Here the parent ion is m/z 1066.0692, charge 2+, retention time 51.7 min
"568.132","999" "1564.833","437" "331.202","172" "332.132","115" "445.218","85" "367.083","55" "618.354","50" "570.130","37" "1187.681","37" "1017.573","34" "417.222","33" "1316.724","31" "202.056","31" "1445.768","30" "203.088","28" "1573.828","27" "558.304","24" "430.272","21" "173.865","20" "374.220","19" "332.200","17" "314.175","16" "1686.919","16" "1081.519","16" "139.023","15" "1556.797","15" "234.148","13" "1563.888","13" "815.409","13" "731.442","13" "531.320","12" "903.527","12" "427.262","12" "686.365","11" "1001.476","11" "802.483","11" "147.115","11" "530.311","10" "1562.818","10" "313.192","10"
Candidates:
1. MAEIIQEEGINTAISTVPSK [99%]
PTMs: none | Elemental formula: C91H155N23O33S | Calculated monoisotopic mass: 2130.0878 Da | Mass error: +16.9 ppm | Matched intensity: 34% | Protein: Redox-sensing transcriptional repressor Rex (rex, A0A5F0N036) | Protein positions: 132-151 | Protein's organism: Carnobacterium divergens | Observed mass: 2130.124 Da | Order not fixed by the main ion series: M1-A2
Fragment matches: 147.12 y1+, 203.09 b2+, 234.15 y2+, 313.19 y3-H2O+, 314.18 y3-NH3+, 331.20 y3+, 332.13 b3+, 417.22 a4+, 427.26 AEII internal, 430.27 y4+, 445.22 b4+, 530.31 a5+, 531.32 y5+, 558.30 b5+, 618.35 y6+, 686.37 b6+, 731.44 y7+, 802.48 y8+, 815.41 b7+, 903.53 y9+, 1001.48 b9+, 1017.57 y10+, 1187.68 y12+, 1316.72 y13+, 1445.77 y14+, 1556.80 y15-NH3+, 1573.83 y15+, 1686.92 y16+

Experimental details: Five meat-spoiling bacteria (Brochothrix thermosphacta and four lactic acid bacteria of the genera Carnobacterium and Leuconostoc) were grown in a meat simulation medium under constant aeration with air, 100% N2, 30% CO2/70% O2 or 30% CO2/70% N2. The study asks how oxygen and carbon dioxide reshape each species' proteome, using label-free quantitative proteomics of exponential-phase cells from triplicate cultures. Digest: trypsin. Instrument and fragmentation method: Q Exactive HF-X, HCD.